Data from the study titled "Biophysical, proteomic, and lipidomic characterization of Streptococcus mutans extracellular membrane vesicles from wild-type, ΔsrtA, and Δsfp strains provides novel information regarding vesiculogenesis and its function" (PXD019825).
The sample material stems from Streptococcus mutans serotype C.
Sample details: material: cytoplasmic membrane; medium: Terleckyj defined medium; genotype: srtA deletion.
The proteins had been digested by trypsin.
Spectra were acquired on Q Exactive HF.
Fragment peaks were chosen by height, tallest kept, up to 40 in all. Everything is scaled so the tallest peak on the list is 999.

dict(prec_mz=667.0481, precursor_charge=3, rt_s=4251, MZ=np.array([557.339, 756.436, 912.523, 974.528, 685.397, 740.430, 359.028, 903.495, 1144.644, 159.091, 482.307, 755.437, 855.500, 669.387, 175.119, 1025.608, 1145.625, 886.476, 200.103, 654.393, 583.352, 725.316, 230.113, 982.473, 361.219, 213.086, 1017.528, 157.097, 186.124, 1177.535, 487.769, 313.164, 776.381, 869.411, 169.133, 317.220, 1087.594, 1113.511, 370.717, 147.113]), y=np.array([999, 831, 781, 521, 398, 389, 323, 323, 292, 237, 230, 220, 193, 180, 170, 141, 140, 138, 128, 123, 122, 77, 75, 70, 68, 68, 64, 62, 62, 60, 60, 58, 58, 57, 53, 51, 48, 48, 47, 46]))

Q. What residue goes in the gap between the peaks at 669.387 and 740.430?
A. A residue mass of 71.037, that of alanine (A), matches the observed gap of 71.043.

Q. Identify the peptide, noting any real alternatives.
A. KAEVQLAYAIGVAQPVSVR - 99%

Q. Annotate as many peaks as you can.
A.
157.097	int. GV
175.119	y1
200.103	int. AQ
361.219	y3
370.717	b7(2+)
487.769	b9(2+)
557.339	y5
669.387	b6
685.397	y6
740.430	b7
756.436	y7
855.500	y8
886.476	b8-NH3
903.495	b8
912.523	y9
974.528	b9
1025.608	y10
1144.644	b11

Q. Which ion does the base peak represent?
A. The ion y5 accounts for m/z 557.339: the last 5 residues (PVSVR), charge 1+.

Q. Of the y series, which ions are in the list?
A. y1, y3, y5, y6, y7, y8, y9 and y10.

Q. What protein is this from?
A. S-adenosylmethionine synthase (metK, Q8DT23), residues 306 to 324.

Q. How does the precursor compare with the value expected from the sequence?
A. m/z calculated: 667.0493. Resulting error: -1.9 ppm.